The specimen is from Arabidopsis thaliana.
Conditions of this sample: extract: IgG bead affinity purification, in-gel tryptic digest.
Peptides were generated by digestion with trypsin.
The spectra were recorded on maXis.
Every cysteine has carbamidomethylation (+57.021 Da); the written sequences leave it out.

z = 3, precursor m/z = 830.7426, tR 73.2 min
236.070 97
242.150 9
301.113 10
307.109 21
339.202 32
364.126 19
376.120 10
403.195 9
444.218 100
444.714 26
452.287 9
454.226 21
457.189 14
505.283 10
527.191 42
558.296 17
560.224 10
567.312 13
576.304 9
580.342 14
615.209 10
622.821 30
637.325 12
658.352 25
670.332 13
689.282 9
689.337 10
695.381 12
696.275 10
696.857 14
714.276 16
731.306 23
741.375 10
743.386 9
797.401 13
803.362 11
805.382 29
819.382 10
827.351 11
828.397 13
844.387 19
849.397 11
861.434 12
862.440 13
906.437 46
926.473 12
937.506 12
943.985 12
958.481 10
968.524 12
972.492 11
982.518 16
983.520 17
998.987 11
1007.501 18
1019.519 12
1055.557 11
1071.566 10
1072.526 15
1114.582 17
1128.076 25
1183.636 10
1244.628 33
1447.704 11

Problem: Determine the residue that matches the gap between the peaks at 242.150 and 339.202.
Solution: Spacing 97.052 -> proline (P), residue mass 97.053.

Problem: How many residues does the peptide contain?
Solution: 23 residues in total.

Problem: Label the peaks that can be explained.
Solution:
ion	m/z
y2 +GC	236.070
y3 +A	307.109
y4 +G	364.126
y5 +Y	527.191
b3 +AGL	242.150
b4 +P	339.202
b5 +L	452.287
b6 +Q	580.342
b7 +D	695.381
b9 +LE	937.506
b11 +FV	1183.636
b18^2+	982.518
b21^2+ +YGA	1128.076
PLQD internal	454.226
PLQDL internal	567.312

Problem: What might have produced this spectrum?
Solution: AGLPLQDLEFVQFHPTGIYGAGC
Reliability: 99%

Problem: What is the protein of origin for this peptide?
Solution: Succinate dehydrogenase [ubiquinone] flavoprotein subunit 1, mitochondrial (SDH1-1, O82663), residues 272 to 294 (other genes whose proteins hold it: 3).

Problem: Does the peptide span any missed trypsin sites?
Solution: None.